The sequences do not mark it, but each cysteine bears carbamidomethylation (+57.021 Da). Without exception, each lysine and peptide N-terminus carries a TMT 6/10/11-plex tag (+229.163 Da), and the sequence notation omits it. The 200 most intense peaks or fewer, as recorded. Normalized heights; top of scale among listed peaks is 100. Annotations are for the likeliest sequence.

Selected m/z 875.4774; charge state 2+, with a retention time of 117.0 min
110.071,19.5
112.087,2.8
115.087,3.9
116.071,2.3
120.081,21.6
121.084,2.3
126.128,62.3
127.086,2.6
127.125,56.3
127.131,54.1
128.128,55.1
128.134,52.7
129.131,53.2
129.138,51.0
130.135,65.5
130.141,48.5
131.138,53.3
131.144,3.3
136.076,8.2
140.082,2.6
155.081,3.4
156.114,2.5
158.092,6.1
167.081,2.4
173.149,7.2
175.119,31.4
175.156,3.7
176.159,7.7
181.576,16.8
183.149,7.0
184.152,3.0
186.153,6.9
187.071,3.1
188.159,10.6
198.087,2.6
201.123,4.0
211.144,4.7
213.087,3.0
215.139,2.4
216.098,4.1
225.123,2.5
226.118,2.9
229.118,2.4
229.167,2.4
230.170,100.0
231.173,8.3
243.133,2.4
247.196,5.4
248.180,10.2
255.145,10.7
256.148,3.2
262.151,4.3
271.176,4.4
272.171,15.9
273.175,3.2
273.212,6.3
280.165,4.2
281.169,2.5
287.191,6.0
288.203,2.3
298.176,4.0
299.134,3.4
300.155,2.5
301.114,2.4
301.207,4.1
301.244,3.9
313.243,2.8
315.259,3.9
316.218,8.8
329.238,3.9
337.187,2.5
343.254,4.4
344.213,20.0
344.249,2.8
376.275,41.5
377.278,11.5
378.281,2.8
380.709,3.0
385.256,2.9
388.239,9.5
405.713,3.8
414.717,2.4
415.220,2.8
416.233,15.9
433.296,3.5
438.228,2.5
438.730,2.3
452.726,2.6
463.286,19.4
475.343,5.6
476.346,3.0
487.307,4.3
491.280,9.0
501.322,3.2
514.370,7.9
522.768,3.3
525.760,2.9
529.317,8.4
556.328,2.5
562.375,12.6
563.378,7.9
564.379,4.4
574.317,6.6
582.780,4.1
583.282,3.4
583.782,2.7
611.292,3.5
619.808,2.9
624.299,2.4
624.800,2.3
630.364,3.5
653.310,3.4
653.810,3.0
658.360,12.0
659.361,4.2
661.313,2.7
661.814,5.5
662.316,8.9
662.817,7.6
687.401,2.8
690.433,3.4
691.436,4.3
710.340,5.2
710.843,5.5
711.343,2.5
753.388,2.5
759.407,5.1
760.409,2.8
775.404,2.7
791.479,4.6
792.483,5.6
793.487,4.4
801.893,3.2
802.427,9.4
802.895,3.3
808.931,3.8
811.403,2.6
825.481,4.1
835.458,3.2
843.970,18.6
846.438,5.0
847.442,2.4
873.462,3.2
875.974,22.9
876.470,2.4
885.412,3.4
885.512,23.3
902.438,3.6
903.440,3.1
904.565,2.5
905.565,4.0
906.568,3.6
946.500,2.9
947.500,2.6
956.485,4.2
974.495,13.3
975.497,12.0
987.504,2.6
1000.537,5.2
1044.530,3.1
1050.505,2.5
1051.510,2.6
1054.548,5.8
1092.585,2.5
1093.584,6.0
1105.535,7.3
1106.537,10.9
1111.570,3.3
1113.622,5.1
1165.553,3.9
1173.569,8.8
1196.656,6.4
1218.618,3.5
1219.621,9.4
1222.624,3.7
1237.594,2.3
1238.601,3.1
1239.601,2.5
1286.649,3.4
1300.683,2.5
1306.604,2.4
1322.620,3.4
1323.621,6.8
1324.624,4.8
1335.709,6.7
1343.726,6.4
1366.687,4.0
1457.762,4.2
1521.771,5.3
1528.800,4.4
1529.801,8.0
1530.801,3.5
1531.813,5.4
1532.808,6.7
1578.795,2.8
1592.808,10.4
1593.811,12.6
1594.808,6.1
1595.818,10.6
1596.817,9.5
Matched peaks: 175.119 y(1)+ +R, 272.171 y(2)+ +P, 385.256 y(3)+ +I, 1092.585 y(9)+, 287.191 b(1)+ +G, 416.233 b(2)+ +E, 529.317 b(3)+ +L, 658.360 b(4)+ +E, 759.407 b(5)+ +T, 846.438 b(6)+ +S, 974.495 b(7)+ +Q, 1105.535 b(8)+ +M, 1218.618 b(9)+ +L, 158.092 y(1)-NH3+, 255.145 y(2)-NH3+, 956.485 b(7)-H2O+, 388.239 a(2)+, 501.322 a(3)+, 630.364 a(4)+, 946.500 a(7)+, 112.087 Imm-R-NH3, 120.081 Imm-F, 230.170 tag ion, 126.128 reporter, 127.125 reporter, 127.131 reporter, 128.128 reporter, 128.134 reporter, 129.131 reporter, 129.138 reporter, 130.135 reporter, 130.141 reporter, 131.138 reporter, 131.144 reporter, 121.084 Imm-F isotope, 231.173 tag ion isotope, 256.148 y(2)-NH3+ isotope, 273.175 y(2)+ isotope, 659.361 b(4)+ isotope, 760.409 b(5)+ isotope, 847.442 b(6)+ isotope, 947.500 a(7)+ isotope, 975.497 b(7)+ isotope
Sequence: GELETSQMLFIPR [0.99]
Elemental formula: C75[13C]4H129N18[15N]O23S | Calculated mass: 1748.9334 Da | Error: +3.9 ppm | Share of listed intensity explained: 51% | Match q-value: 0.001 | Protein: A-kinase anchor protein SPHKAP (Sphkap, Q6NSW3) | Protein positions: 328-340 | Residues the ladder does not order: none
Another precursor seems to contribute: REEEEFNTGPLSVLTQSVK, 3+, precursor 874.48. Ions: 376.275 y(1)+, 475.343 y(2)+, 562.375 y(3)+, 690.433 y(4)+, 791.479 y(5)+, 902.438 b(5)+, 904.565 y(6)+

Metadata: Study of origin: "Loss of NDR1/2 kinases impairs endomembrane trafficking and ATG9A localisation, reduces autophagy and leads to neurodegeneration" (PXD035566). Sample origin: Mus musculus. Recorded for this sample: strain: C57BL/6J background; material: hippocampus; time: postnatal day 20; extract: total proteome (phospho-enrichment flow-through), high-pH reversed-phase fraction; tmt mix: 5 control and 5 Ndr1/2 double knockout hippocampi; fraction: high-pH fraction 4. Proteins were proteolysed with trypsin. For these measurements the instrument was Orbitrap Eclipse and fragmentation was done by HCD.